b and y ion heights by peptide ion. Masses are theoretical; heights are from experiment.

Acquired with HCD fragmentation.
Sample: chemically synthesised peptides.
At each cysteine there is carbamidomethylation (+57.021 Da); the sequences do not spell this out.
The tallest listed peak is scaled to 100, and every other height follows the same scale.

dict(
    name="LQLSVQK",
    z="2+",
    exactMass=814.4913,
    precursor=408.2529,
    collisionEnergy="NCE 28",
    peaks=[
    (147.113, 7, "y1"),
    (242.150, 44, "b2"),
    (275.171, 10, "y2"),
    (351.711, 3, "y6^2+"),
    (355.234, 4, "b3"),
    (374.240, 7, "y3"),
    (442.266, 1, "b4"),
    (461.272, 22, "y4"),
    (574.356, 100, "y5"),
    (702.414, 20, "y6")
]
)

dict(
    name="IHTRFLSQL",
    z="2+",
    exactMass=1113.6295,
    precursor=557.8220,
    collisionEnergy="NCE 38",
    peaks=[
    (132.102, 42, "y1"),
    (251.150, 84, "b2"),
    (492.275, 16, "b8^2+"),
    (501.280, 32, "y8^2+"),
    (655.367, 19, "b5"),
    (768.452, 16, "b6"),
    (855.484, 16, "b7"),
    (864.494, 100, "y7"),
    (1001.553, 28, "y8")
]
)

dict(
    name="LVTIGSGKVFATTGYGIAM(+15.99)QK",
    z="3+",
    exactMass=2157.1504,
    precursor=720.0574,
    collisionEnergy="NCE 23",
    peaks=[
    (147.113, 8, "y1"),
    (213.160, 48, "b2"),
    (275.171, 4, "y2"),
    (314.207, 26, "b3"),
    (413.710, 13, "y7^2+"),
    (422.207, 17, "y3"),
    (427.292, 7, "b4"),
    (442.221, 4, "y8^2+"),
    (484.313, 5, "b5"),
    (492.745, 15, "y9^2+"),
    (493.244, 34, "y4"),
    (537.321, 5, "b11^2+"),
    (543.268, 10, "y10^2+"),
    (587.845, 10, "b12^2+"),
    (606.328, 26, "y5"),
    (652.321, 6, "y12^2+"),
    (663.349, 71, "y6"),
    (666.880, 7, "b14^2+"),
    (701.855, 5, "y13^2+"),
    (748.411, 12, "b15^2+"),
    (776.922, 7, "b16^2+"),
    (794.414, 6, "y15^2+"),
    (826.413, 26, "y7"),
    (837.930, 12, "y16^2+"),
    (866.440, 56, "y17^2+"),
    (883.434, 47, "y8"),
    (922.982, 20, "y18^2+"),
    (973.506, 100, "y19^2+"),
    (984.482, 18, "y9"),
    (1073.635, 5, "b11"),
    (1085.530, 9, "y10"),
    (1174.683, 6, "b12"),
    (1332.752, 5, "b14")
]
)

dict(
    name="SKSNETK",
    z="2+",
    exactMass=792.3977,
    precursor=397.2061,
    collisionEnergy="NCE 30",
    peaks=[
    (147.113, 23, "y1"),
    (216.134, 19, "b2"),
    (248.160, 32, "y2"),
    (303.166, 1, "b3"),
    (353.690, 13, "y6^2+"),
    (377.203, 4, "y3"),
    (491.246, 8, "y4"),
    (546.252, 4, "b5"),
    (578.278, 100, "y5")
]
)